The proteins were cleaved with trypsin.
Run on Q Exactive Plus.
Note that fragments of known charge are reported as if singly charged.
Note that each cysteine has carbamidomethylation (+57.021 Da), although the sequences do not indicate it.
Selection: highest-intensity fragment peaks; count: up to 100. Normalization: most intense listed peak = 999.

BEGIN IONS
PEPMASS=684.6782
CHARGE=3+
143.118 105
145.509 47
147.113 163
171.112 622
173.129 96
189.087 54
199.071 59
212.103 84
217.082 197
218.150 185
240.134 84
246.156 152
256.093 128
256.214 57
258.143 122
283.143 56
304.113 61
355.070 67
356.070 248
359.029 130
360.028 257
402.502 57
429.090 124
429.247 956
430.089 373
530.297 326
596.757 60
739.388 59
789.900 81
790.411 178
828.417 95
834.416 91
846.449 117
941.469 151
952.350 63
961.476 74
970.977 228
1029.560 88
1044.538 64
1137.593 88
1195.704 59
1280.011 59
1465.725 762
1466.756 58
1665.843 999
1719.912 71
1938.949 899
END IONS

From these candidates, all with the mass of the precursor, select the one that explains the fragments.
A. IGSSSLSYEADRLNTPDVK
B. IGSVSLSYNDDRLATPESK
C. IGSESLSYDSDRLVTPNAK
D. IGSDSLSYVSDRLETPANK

Chosen: C (IGSESLSYDSDRLVTPNAK). Per candidate, the matched b and y ions number 5 for A, 5 for B, 11 for C and 7 for D.

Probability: 99%
Peaks accounted for: 147.113 y1 | 218.150 y2 | 429.247 y4 | 530.297 y5 | 1465.725 y13 | 789.900 y14^2 | 1665.843 y15 | 941.469 y17^2 | 1938.949 y18 | 171.112 b2 | 258.143 b3 | 961.476 y18-17^2 | 240.134 b3-18 | 143.118 a2 | 189.087 int. SE-28 | 199.071 int. SE-18 | 212.103 int. PN | 217.082 int. SE | 283.143 int. PNA | 304.113 int. SES